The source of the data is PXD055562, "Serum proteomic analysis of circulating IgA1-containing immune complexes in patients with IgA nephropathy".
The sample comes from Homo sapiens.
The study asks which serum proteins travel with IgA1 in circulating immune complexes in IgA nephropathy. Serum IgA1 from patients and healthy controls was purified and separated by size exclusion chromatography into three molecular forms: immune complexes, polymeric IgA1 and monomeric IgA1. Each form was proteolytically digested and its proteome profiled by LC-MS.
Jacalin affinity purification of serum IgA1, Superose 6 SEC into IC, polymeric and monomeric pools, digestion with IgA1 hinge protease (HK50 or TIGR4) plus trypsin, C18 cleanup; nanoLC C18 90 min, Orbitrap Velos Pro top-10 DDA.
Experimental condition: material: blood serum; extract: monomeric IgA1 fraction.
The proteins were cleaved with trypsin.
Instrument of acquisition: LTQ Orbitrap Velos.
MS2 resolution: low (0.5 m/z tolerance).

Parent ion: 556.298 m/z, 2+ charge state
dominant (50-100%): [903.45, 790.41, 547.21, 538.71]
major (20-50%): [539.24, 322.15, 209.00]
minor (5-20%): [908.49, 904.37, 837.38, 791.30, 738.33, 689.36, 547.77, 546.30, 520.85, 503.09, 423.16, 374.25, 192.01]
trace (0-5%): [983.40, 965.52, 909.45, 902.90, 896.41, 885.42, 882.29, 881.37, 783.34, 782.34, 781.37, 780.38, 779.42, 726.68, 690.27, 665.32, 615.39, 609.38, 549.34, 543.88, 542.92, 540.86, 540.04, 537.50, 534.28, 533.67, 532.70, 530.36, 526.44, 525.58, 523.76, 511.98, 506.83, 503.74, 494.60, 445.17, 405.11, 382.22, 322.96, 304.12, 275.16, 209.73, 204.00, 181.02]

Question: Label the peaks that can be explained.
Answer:
275.16 → y3
374.25 → y4
503.09 → y5
689.36 → y6
790.41 → y7
903.45 → y8
520.85 → y9 2+
209.00 → b2
322.15 → b3
423.16 → b4
609.38 → b5
738.33 → b6
837.38 → b7
908.49 → b8
965.52 → b9
885.42 → y8-H2O
304.12 → b3-H2O
181.02 → a2
547.21 → p-H2O 2+
690.27 → y6 iso1
791.30 → y7 iso1
904.37 → y8 iso1
909.45 → b8 iso1

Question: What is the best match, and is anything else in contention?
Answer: AHLTWEVAGK 99%

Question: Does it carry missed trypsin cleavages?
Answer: None.

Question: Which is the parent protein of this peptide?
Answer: Immunoglobulin delta heavy chain (P0DOX3), residues 329 to 338 (shared; other genes: 1).